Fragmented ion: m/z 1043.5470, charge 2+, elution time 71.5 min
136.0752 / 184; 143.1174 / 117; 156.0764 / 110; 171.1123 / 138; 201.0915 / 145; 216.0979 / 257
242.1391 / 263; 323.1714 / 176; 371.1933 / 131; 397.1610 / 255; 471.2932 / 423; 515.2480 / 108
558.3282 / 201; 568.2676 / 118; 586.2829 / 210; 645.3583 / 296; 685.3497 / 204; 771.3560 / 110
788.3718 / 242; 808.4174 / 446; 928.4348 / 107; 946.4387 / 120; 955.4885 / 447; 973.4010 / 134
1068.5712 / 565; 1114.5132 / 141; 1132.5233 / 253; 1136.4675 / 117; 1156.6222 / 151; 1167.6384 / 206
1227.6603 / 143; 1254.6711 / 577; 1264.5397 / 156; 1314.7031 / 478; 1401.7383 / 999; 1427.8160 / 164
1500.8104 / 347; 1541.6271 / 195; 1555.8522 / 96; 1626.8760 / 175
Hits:
1. AVAESQVFSVLFYSSPNLK (confidence 99%)
PTMs: none; Elemental formula: C97H148N22O29; Calculated monoisotopic mass: 2085.0783 Da; Precursor mass error: +0.6 ppm; Share of listed intensity explained: 60%; Order not shown by the fragments: A1-V2, A3-E4, S5-Q6, P16-K19
Fragment matches: 1401.7383: y12 | 1254.6711: y11 | 1068.5712: y9 | 955.4885: y8 | 808.4174: y7 | 471.2932: y4 | 1500.8104: y13 | 645.3583: y6 | 216.0979: internal SQ | 586.2829: b6 | 1167.6384: y10 | 685.3497: b7 | 558.3282: y5 | 136.0752: imm. Y | 171.1123: b2 | 371.1933: b4 | 568.2676: b6-18 | 143.1174: a2

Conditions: The protease used was trypsin.